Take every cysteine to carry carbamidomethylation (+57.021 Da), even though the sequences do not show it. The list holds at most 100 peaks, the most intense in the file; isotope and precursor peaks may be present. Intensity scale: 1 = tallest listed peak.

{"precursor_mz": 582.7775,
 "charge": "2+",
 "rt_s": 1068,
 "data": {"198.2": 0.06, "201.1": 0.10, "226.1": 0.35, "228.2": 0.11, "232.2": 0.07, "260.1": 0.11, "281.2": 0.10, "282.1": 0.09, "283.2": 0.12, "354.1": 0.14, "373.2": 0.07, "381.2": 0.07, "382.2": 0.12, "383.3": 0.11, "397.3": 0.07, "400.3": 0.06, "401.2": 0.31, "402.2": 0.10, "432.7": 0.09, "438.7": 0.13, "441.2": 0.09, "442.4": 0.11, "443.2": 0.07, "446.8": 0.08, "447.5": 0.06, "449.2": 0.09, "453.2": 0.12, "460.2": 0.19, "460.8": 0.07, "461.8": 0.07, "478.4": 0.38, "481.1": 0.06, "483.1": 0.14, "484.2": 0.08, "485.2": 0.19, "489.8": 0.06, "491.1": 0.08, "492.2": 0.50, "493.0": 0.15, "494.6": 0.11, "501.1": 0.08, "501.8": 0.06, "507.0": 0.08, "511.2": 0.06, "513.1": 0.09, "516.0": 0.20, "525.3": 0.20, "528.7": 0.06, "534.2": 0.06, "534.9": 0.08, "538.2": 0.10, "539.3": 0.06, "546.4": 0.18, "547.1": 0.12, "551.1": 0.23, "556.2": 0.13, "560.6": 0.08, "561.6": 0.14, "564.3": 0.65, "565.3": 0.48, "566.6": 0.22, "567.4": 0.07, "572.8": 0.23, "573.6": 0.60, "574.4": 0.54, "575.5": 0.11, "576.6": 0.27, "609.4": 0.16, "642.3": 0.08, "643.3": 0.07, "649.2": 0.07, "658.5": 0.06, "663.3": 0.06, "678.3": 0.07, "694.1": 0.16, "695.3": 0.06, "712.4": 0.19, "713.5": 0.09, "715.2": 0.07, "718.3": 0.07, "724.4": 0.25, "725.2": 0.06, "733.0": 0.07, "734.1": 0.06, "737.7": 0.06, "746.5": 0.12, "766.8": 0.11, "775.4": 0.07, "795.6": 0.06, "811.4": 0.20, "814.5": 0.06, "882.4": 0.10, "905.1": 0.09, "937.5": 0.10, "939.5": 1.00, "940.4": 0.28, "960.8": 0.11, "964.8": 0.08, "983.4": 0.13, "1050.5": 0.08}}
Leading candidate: PQGAVRDCVY
How sure: very strong, 99%
Modifications: only the fixed ones; Monoisotopic mass: 1163.5393 Da; Matched intensity: 33%; Bond coverage: 8 of 9; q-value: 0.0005; Taxon: Homo sapiens
Explained peaks:
- 281.2: y2
- 441.2: y3
- 556.2: y4
- 712.4: y5
- 811.4: y6
- 882.4: y7
- 939.5: y8
- 226.1: b2
- 283.2: b3
- 354.1: b4
- 609.4: b6
- 724.4: b7
- 983.4: b9
- 492.2: b9++
- 538.2: y4-H2O
- 1050.5: y9-NH3
- 198.2: a2
- 573.6: precursor-H2O++
- 713.5: y5 iso1
- 725.2: b7 iso1
- 940.4: y8 iso1

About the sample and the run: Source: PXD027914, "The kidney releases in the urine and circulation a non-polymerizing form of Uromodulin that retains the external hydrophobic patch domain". Species: Homo sapiens. Enzyme used for proteolysis: chymotrypsin. Fragmentation mode: CID. MS2 resolution: low (0.5 m/z tolerance).